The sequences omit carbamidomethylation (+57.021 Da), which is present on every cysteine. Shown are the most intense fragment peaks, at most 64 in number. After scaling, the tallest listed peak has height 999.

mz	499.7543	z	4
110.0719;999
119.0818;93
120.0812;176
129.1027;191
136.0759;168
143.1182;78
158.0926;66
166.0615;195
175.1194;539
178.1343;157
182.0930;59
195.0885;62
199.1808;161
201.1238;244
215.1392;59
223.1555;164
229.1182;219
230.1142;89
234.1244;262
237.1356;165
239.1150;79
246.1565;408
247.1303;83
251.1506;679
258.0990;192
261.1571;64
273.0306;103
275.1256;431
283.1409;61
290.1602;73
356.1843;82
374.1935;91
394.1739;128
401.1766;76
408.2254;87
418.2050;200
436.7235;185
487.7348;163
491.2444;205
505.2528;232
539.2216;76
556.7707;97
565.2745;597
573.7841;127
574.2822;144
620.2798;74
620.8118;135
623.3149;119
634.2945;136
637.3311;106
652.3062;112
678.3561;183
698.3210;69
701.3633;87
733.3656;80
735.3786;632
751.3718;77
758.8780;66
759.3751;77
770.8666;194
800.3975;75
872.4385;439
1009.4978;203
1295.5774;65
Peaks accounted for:
* 175.1194 = y1
* 418.2050 = y3
* 565.2745 = y4
* 283.1409 = y4²⁺
* 678.3561 = y5
* 735.3786 = y6
* 872.4385 = y7
* 436.7235 = y7²⁺
* 1009.4978 = y8
* 505.2528 = y8²⁺
* 573.7841 = y9²⁺
* 623.3149 = y10²⁺
* 701.3633 = y12²⁺
* 758.8780 = y13²⁺
* 251.1506 = b2
* 652.3062 = b6
* 751.3718 = b7
* 158.0926 = y1-NH3
* 401.1766 = y3-NH3
* 634.2945 = b6-H2O
* 733.3656 = b7-H2O
* 223.1555 = a2
* 195.0885 = int HG
* 230.1142 = int TQ
* 237.1356 = int VH
* 239.1150 = int HT
* 247.1303 = int HH-CO
* 275.1256 = int HH
* 374.1935 = int VHH
* 110.0719 = immonium H
* 120.0812 = immonium F
* 574.2822 = y9²⁺+i
* 759.3751 = y13²⁺+i
Peptide candidates:
1. LHTQDGVVHHHGLFQDR (prob. 99%)
PTMs: none | Residues the ladder does not order: L1-H2, T3-Q4, Q15-D16

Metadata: The sample analysed here came from Homo sapiens. Spectra were acquired by HCD fragmentation.